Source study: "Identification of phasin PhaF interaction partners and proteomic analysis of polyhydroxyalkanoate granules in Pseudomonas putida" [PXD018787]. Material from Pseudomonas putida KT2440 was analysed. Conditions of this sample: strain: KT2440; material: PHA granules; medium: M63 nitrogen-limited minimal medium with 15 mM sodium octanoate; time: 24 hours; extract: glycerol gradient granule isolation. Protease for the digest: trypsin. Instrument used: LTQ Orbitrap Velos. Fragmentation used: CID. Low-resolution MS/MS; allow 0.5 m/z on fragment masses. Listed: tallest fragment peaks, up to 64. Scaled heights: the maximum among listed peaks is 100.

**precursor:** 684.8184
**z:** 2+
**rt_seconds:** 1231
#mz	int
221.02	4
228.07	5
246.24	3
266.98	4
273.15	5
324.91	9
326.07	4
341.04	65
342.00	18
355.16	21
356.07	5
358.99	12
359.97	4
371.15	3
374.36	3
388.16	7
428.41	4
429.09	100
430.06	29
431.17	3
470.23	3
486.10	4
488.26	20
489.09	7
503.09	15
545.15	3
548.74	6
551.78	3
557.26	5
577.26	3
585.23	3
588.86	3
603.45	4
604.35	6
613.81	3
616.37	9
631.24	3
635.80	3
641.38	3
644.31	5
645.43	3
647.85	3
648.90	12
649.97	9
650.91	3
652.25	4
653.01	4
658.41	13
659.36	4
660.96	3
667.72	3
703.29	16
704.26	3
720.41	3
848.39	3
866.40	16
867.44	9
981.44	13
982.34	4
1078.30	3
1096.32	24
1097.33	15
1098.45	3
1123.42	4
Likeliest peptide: [Carbamidomethyl]-SQDDYSKGGGAVK - toss-up, 40%
Measured neutral mass: 1367.622 Da
Peak assignments: y2-H2O+ 228.07, y2+ 246.24, b2+ 273.15, b3-NH3+ 371.15, b3+ 388.16, y5+ 431.17, b4-NH3+ 486.10, y6+ 488.26, y6+ isotope 489.09, b4+ 503.09, y11++ 548.74, y7+ 616.37, y8+ 703.29, y8+ isotope 704.26, y9-H2O+ 848.39, y9+ 866.40, y9+ isotope 867.44, y10+ 981.44, y10+ isotope 982.34, y11+ 1096.32, y11+ isotope 1097.33, b11+ 1123.42